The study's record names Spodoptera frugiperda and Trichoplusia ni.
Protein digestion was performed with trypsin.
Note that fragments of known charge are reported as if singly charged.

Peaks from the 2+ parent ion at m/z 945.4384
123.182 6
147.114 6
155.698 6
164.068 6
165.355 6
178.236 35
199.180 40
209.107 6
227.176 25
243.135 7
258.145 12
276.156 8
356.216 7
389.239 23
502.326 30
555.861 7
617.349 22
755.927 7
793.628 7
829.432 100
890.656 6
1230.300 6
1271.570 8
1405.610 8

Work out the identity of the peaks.
y7 = 829.43; a2 = 199.18; y4 = 502.33; b2 = 227.18; y3 = 389.24; y5 = 617.35; y2-H2O = 258.15; y2 = 276.16; y12 = 1405.61; b3 = 356.22; internal LE = 243.14; y1 = 147.11

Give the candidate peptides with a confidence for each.
1. ILEEAM(ox)ENDPDN(deam)LIEK - 99%